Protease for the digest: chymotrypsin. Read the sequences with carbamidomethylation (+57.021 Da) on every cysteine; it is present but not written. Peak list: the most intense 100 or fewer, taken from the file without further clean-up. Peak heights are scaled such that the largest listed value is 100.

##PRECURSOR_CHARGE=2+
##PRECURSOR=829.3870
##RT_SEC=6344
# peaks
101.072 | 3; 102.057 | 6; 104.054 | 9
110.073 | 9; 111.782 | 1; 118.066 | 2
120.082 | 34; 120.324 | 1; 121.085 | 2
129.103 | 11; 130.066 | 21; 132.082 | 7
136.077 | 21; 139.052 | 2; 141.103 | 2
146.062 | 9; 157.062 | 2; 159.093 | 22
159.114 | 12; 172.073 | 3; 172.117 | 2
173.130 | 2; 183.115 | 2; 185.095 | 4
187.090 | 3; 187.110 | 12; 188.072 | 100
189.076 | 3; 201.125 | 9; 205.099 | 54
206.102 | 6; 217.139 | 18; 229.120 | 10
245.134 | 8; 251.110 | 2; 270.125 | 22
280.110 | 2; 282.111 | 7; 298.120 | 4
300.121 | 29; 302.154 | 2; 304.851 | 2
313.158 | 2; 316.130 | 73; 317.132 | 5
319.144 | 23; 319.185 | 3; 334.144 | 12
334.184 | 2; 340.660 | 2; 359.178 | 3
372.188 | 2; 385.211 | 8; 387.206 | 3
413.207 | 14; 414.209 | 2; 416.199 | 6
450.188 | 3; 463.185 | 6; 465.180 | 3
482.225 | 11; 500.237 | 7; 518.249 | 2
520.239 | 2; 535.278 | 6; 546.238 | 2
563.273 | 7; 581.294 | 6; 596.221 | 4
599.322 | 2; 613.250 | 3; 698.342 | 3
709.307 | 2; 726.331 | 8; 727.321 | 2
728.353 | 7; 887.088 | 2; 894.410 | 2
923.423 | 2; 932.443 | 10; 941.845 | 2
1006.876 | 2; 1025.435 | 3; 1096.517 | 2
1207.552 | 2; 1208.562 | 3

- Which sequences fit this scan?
  1) MINGFYPSDISVEW | 99%

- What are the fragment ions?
  205.10 y1, 334.14 y2, 520.24 y4, 932.44 y8, 245.13 b2, 359.18 b3, 416.20 b4, 563.27 b5, 726.33 b6, 1025.44 b9, 316.13 y2-H2O, 546.24 b5-NH3, 709.31 b6-NH3, 1207.55 b11-H2O, 217.14 a2, 535.28 a5, 698.34 a6, 159.11 SV-CO internal, 172.07 NG internal, 173.13 IS-CO internal, 183.12 IS-H2O internal, 185.10 PS internal, 187.11 SV internal, 201.13 IS internal, 229.12 DI internal, 282.11 PSD-H2O internal, 300.12 PSD internal, 319.14 NGF internal, 413.21 PSDI internal, 463.19 YPSD internal, 500.24 PSDIS internal, 102.06 Imm-E, 104.05 Imm-M, 120.08 Imm-F, 136.08 Imm-Y, 159.09 Imm-W, 121.09 Imm-F isotope, 206.10 y1 isotope, 317.13 y2-H2O isotope, 414.21 PSDI internal isotope, 1208.56 b11-H2O isotope